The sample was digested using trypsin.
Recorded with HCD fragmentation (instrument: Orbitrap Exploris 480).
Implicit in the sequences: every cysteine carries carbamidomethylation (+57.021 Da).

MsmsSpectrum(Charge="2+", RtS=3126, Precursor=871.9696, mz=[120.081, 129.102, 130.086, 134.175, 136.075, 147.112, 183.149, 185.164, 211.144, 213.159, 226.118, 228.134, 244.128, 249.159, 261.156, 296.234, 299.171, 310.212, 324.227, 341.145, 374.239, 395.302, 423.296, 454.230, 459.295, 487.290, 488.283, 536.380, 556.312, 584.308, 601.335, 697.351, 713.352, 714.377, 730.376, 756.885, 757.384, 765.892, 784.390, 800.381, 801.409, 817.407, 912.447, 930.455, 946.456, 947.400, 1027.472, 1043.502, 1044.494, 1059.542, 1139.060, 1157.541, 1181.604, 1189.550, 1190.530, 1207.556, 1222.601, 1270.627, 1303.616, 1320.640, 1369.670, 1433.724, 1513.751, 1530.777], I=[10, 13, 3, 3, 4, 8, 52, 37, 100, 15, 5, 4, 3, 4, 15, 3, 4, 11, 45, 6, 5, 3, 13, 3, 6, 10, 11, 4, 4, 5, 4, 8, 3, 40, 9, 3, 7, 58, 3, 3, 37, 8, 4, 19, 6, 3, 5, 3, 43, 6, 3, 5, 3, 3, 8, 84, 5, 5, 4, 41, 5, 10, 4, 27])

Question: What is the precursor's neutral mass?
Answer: That works out to 1741.925 Da: (m/z − 1.00728) × 2.

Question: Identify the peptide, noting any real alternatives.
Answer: VIPLIYNESPENLNK, 99%

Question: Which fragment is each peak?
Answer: 147.112 y1+ | 261.156 y2+ | 374.239 y3+ | 488.283 y4+ | 714.377 y6+ | 801.409 y7+ | 930.455 y8+ | 1044.494 y9+ | 1207.556 y10+ | 1320.640 y11+ | 1433.724 y12+ | 1530.777 y13+ | 765.892 y13++ | 213.159 b2+ | 310.212 b3+ | 423.296 b4+ | 536.380 b5+ | 129.102 y1-H2O+ | 130.086 y1-NH3+ | 244.128 y2-NH3+ | 697.351 y6-NH3+ | 784.390 y7-NH3+ | 912.447 y8-H2O+ | 1027.472 y9-NH3+ | 1189.550 y10-H2O+ | 1190.530 y10-NH3+ | 1303.616 y11-NH3+ | 1513.751 y13-NH3+ | 756.885 y13-H2O++ | 757.384 y13-NH3++ | 185.164 a2+ | 395.302 a4+ | 183.149 internal IP-CO | 211.144 internal IP | 228.134 internal NL | 324.227 internal IPL | 341.145 internal PEN | 454.230 internal PENL | 487.290 internal PLIY | 601.335 internal PLIYN | 730.376 internal PLIYNE | 136.075 immonium Y
Likely also present: EGSVFYIQSNLEAER [z=2] - 946.456 y8+ | 1059.542 y9+ | 1222.601 y10+ | 1369.670 y11+